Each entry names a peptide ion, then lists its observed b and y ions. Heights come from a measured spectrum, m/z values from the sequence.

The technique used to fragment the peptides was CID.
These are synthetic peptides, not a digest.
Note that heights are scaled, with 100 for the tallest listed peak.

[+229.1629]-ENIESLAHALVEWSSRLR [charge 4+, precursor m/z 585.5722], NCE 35
(175.119,2) y1;
(288.203,1) y2;
(359.213,4) b1;
(402.727,34) y6 2+;
(444.304,2) y3;
(451.918,53) y11 3+;
(467.249,3) y7 2+;
(473.256,29) b2;
(475.597,22) y12 3+;
(513.291,8) y13 3+;
(516.783,10) y8 2+;
(531.336,2) y4;
(542.302,50) y14 3+;
(562.301,25) b8 2+;
(573.325,28) y9 2+;
(597.819,14) b9 2+;
(608.844,45) y10 2+;
(618.368,2) y5;
(623.011,2) y16 3+;
(654.361,8) b10 2+;
(677.373,100) y11 2+;
(684.695,6) b16 3+;
(703.896,9) b11 2+;
(712.891,63) y12 2+;
(715.382,19) b4;
(722.390,3) b17 3+;
(768.417,25) b12 2+;
(769.434,18) y13 2+;
(802.414,17) b5;
(804.448,7) y6;
(812.950,53) y14 2+;
(877.471,10) y15 2+;
(915.498,7) b6;
(986.536,18) b7

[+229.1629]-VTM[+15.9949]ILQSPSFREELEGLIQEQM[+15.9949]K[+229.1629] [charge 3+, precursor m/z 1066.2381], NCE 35
(882.464,33) b13 2+;
(908.471,33) y5;
(924.490,33) y13 2+;
(931.548,33) b6;
(1003.527,100) b15 2+;
(1018.580,67) b7;
(1021.555,67) y6;
(1090.067,33) y16 2+;
(1133.583,67) y17 2+;
(1145.122,67) b18 2+;
(1191.661,67) y8;
(1209.151,33) b19 2+;
(1434.738,67) y22 2+

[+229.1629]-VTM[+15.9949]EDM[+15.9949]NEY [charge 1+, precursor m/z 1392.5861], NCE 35
(430.286,7) b2;
(577.322,5) b3;
(706.364,18) b4;
(816.272,1) y6;
(821.391,100) b5;
(963.307,2) y7;
(968.427,11) b6;
(1064.355,14) y8;
(1082.470,20) b7;
(1211.512,80) b8

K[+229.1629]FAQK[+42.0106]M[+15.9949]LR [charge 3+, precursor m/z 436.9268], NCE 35
(175.119,23) y1;
(253.170,4) b2 2+;
(288.203,52) y2;
(303.176,12) y4 2+;
(352.718,17) b4 2+;
(367.205,60) y5 2+;
(402.723,81) y6 2+;
(476.258,6) y7 2+;
(505.334,100) b2;
(511.289,20) b6 2+;
(567.831,37) b7 2+;
(576.371,50) b3;
(605.344,46) y4;
(704.429,4) b4;
(733.403,32) y5;
(804.440,4) y6

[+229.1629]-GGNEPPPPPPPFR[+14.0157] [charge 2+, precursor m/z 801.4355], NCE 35
(287.192,2) b1;
(344.213,3) b2;
(411.237,1) y7 2+;
(433.256,1) y3;
(458.256,17) b3;
(459.763,5) y8 2+;
(508.290,3) y9 2+;
(530.309,3) y4;
(572.811,1) y10 2+;
(587.299,76) b4;
(627.361,6) y5;
(629.833,1) y11 2+;
(658.343,1) y12 2+;
(684.351,14) b5;
(724.414,9) y6;
(781.404,7) b6;
(821.467,12) y7;
(878.457,4) b7;
(918.520,14) y8;
(975.510,5) b8;
(1015.572,100) y9;
(1072.562,3) b9;
(1144.615,3) y10;
(1258.658,10) y11;
(1315.679,2) y12;
(1413.736,4) b12

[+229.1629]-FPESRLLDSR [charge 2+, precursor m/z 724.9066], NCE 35
(262.151,43) y2;
(377.239,4) b1;
(536.791,1) y9 2+;
(594.335,6) b8 2+;
(603.334,9) b3;
(637.851,3) b9 2+;
(690.366,1) b4;
(846.479,5) y7;
(1072.575,4) y9;
(1187.662,100) b8;
(1274.694,2) b9